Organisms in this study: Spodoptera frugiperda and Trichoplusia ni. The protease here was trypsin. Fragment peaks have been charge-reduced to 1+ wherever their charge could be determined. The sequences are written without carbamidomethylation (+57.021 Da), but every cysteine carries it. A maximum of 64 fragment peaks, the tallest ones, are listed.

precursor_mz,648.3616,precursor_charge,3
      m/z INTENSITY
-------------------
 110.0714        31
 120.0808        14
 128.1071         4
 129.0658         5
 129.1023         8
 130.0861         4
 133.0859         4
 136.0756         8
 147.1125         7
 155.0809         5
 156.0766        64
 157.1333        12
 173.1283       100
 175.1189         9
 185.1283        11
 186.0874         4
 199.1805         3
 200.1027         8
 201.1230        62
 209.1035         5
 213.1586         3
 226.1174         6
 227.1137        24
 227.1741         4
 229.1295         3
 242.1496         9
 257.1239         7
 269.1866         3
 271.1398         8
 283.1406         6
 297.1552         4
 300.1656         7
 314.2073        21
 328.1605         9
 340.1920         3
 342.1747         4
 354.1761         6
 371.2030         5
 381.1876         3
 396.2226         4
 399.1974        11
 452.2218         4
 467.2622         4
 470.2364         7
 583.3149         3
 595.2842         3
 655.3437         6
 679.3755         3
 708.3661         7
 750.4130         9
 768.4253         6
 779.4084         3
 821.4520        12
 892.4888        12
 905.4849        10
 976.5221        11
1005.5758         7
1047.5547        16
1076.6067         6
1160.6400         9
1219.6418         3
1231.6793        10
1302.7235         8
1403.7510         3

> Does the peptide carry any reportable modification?
No, none.

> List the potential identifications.
SILAGAGAAAIAAHLSDLLAH (0.99)

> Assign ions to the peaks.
[(173.13, "a(2)"), (156.08, "y(1)"), (201.12, "b(2)"), (110.07, "imm H"), (227.11, "y(2)"), (314.21, "b(3)"), (1047.55, "y(10)"), (157.13, "internal LA-CO"), (185.13, "internal LA"), (976.52, "y(9)"), (905.48, "y(8)"), (1231.68, "y(12)"), (750.41, "y(7)-H2O"), (1160.64, "y(11)"), (242.15, "internal LAG"), (1302.72, "y(13)"), (200.10, "internal AGA"), (271.14, "internal AGAA"), (257.12, "internal AGAG"), (655.34, "y(6)"), (768.43, "y(7)"), (209.10, "y(2)-H2O"), (129.07, "internal AG"), (227.17, "internal IL"), (186.09, "internal GAG"), (199.18, "internal IL-CO"), (679.38, "b(16)-H2O++")]